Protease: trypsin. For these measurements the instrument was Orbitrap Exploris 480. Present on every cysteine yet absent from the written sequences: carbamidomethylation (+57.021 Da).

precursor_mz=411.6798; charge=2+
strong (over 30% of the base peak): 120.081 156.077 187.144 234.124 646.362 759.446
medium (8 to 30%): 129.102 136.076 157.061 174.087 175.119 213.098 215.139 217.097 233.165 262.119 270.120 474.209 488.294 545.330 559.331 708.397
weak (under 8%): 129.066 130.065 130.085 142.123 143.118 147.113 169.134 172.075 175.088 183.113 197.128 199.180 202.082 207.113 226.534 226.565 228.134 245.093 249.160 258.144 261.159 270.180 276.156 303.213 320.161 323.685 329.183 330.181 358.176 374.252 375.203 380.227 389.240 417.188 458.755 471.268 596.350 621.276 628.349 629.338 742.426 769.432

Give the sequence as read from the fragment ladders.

Precursor m/z = 411.6798, charge = 2+, neutral mass = 821.345 Da.

Reading from the C-terminal end, the y series starts at water plus a proton (19.018):
y1 156.077: +137.059 = H
y2 213.098: +57.021 = G
y3 270.120: +57.022 = G
y4 417.188: +147.068 = F
y5 474.209: +57.021 = G
y6 621.276: +147.067 = F
Step from the final y ion to the whole peptide (MH+): 201.08 = a mass that would fit N + S

These singly charged ions give only part of the sequence: [gap 201.08]FGFGGH.

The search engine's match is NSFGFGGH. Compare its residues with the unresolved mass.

201.08 Da is NS, whose residues add up to 201.075.
The whole peptide comes to 821.346 Da, against 821.345 measured.

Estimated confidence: 99%
Fragment matches:
120.081 F immonium
156.077 y1
174.087 a2
202.082 b2
213.098 y2
262.119 internal GFG
270.120 y3
417.188 y4
474.209 y5
621.276 y6